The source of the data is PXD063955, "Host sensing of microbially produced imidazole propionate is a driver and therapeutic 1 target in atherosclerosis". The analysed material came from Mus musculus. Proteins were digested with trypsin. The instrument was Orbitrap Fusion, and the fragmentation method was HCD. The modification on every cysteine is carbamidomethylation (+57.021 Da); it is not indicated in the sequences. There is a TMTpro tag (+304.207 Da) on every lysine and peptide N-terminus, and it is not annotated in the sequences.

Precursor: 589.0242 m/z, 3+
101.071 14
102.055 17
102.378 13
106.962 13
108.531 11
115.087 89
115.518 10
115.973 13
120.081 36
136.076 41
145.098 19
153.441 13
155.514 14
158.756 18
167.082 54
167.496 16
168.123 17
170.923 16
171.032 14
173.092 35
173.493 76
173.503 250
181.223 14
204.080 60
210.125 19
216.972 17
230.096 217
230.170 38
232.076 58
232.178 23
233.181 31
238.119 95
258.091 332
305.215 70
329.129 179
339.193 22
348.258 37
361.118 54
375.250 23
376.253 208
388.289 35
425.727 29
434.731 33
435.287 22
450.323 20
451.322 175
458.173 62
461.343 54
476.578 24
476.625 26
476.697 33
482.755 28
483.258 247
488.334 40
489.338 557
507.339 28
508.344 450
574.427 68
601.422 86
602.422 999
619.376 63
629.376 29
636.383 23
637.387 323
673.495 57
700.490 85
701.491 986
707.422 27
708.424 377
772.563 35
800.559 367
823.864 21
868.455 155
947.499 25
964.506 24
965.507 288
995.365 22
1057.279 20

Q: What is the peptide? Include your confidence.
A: ALIVVPCAEGK
Confidence: 0.99

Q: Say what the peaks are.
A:
* 102.055 = Imm-E
* 204.080 = internal CA-CO
* 230.096 = internal PC-CO
* 232.076 = internal CA
* 258.091 = internal PC
* 305.215 = intact tag
* 329.129 = internal PCA
* 348.258 = a1
* 361.118 = internal CAE
* 376.253 = b1
* 425.727 = y5-H2O²⁺
* 434.731 = y5²⁺
* 451.322 = y1
* 458.173 = internal PCAE
* 461.343 = a2
* 483.258 = y6²⁺
* 489.338 = b2
* 508.344 = y2
* 574.427 = a3
* 602.422 = b3
* 619.376 = y3-H2O
* 637.387 = y3
* 673.495 = a4
* 701.491 = b4
* 708.424 = y4
* 772.563 = a5
* 800.559 = b5
* 868.455 = y5
* 947.499 = y6-H2O
* 965.507 = y6